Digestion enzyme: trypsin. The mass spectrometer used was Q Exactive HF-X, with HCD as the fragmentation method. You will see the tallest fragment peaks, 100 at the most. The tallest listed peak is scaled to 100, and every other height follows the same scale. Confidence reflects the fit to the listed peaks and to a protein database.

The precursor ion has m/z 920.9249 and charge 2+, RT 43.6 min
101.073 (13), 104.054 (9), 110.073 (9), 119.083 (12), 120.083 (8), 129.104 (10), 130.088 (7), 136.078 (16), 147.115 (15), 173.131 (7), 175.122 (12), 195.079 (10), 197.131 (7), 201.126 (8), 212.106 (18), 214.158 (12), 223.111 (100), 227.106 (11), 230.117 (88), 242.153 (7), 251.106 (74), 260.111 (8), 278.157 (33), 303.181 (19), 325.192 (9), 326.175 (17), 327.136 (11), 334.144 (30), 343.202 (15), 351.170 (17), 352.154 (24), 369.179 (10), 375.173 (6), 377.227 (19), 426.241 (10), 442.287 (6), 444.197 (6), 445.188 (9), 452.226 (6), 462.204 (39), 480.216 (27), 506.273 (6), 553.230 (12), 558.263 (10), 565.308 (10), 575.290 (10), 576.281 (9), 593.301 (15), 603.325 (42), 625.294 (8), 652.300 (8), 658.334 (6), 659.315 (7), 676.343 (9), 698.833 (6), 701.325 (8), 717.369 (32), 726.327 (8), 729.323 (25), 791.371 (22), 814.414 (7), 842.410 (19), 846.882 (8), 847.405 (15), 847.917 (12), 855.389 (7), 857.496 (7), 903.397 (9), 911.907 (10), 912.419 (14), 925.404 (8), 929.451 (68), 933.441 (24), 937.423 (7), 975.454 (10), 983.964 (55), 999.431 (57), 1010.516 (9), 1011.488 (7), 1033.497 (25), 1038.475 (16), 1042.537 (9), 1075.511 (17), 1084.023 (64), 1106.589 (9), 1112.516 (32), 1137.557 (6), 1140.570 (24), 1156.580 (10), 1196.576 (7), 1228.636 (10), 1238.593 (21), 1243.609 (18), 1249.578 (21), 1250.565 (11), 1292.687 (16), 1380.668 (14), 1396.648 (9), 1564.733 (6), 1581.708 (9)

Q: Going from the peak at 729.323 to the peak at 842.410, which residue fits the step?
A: With a residue mass of 113.084, leucine or isoleucine (L/I) matches the gap of 113.087.

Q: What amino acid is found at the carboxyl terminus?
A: The residue is arginine (R).

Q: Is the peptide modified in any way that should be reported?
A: None.

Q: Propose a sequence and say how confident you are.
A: MQGGAFHIGSEMYEQR (99%)

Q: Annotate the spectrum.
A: 175.122 y1; 303.181 y2; 726.327 y5; 999.431 y8; 1112.516 y9; 1249.578 y10; 625.294 y10^2; 1396.648 y11; 698.833 y11^2; 1581.708 y14; 791.371 y14^2; 855.389 y15^2; 260.111 b2; 445.188 b5; 729.323 b7; 842.410 b8; 558.263 b11^2; 846.882 y15-17^2; 701.325 a7; 814.414 a8; 911.907 parent-18^2; 912.419 parent-17^2; 101.073 Imm-Q; 104.054 Imm-M; 110.073 Imm-H; 120.083 Imm-F; 136.078 Imm-Y

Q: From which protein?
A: Accessory Sec system protein Asp2 (asp2, A0A9Q3SV09, Leuconostoc gasicomitatum), residues 321 to 336.